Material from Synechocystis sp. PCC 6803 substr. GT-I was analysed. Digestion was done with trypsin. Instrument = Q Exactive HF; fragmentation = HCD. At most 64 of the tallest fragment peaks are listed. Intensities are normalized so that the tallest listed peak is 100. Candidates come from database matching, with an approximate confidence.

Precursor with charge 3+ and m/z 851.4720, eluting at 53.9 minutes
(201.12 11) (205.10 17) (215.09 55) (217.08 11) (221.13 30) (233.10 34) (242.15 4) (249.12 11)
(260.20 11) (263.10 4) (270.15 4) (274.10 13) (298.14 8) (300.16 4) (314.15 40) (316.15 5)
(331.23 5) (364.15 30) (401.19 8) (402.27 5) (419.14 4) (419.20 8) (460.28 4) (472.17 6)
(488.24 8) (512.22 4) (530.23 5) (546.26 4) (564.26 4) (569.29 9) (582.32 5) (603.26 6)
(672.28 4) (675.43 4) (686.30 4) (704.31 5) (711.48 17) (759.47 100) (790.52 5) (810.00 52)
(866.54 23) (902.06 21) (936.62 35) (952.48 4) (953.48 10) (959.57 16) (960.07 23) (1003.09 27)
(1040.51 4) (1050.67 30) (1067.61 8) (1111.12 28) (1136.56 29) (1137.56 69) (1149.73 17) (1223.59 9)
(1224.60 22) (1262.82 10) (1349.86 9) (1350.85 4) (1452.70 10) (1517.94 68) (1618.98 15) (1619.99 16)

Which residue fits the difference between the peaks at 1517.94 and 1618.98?
The match is threonine (T): gap 101.04, residue mass 101.05.

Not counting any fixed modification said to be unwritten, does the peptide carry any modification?
No.

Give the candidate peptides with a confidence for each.
* MTVSESDALTPASLVNPKPLVAAIK [0.99]

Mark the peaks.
{"y2 +IK": 260.20, "y3 +A": 331.23, "y4 +A": 402.27, "y7 +PLV": 711.48, "y9 +PK": 936.62, "y10 +N": 1050.67, "y11 +V": 1149.73, "y12 +L": 1262.82, "y13 +S": 1349.86, "y13 2+": 675.43, "y15 +PA": 1517.94, "y15 2+": 759.47, "y16 +T": 1618.98, "y16 2+": 810.00, "y17 2+ +L": 866.54, "y18 2+ +A": 902.06, "y19 2+ +D": 959.57, "y20 2+ +S": 1003.09, "y21 2+ +E": 1067.61, "y22 2+ +S": 1111.12, "b2 +MT": 233.10, "b4 +VS": 419.20, "b2-H2O": 215.09, "b3-H2O": 314.15, "b4-H2O": 401.19, "b5-H2O": 530.23, "a2": 205.10, "int(TV)": 201.12, "int(SE)": 217.08, "int(VAA)": 242.15, "int(TPA)": 270.15, "int(SDA)": 274.10, "int(VSE-H2O)": 298.14, "int(DAL)": 300.16, "int(VSE)": 316.15, "int(SESD)": 419.14, "int(PASLVN)": 582.32, "y19 2+ isotope": 960.07, "y16 isotope": 1619.99}